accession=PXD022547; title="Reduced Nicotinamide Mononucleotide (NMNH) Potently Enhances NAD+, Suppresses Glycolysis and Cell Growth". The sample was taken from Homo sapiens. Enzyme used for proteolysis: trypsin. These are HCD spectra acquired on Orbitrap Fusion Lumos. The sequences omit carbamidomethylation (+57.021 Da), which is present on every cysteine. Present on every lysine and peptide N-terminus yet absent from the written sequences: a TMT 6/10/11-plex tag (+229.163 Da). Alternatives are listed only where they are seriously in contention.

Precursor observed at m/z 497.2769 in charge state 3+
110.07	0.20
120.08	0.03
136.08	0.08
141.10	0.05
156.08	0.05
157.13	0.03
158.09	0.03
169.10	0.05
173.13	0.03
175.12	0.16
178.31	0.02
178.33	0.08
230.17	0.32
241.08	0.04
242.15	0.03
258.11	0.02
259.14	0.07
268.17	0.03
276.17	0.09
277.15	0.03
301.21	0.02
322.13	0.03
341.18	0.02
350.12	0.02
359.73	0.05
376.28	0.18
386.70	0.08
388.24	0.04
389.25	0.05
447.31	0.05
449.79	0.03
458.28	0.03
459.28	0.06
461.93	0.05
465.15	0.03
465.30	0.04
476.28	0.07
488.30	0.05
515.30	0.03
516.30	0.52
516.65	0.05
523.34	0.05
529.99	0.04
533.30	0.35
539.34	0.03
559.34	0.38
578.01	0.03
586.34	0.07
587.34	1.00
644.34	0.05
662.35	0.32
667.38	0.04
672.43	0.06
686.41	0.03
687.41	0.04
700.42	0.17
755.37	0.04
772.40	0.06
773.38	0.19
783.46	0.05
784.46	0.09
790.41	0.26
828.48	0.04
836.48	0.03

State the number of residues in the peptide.
Peptide length = 13 residues.

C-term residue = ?
Arginine (R)

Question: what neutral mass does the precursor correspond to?
A neutral mass of 1488.809 Da follows from (m/z − 1.00728) × 3.

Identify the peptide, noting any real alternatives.
GTAGAIQEGSITR
Confidence: 99%

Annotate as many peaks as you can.
  158.09 y1-NH3
  175.12 y1
  230.17 tag ion
  242.15 internal IQ
  258.11 internal QE
  259.14 y2-NH3
  276.17 y2
  386.70 y7-H2O++
  388.24 b2
  389.25 y3
  459.28 b3
  476.28 y4
  488.30 a4
  515.30 y5-H2O
  516.30 b4
  533.30 y5
  559.34 a5
  587.34 b5
  644.34 y6-H2O
  662.35 y6
  672.43 a6
  700.42 b6
  772.40 y7-H2O
  773.38 y7-NH3
  790.41 y7
  828.48 b7

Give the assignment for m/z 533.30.
Peak m/z 533.30 -> y5: the last 5 residues (GSITR), charge 1+.

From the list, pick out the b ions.
b2, b3, b4, b5, b6 and b7.

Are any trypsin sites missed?
No missed cleavages.

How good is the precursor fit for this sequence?
Error in ppm: -0.7 (calculated m/z 497.2772).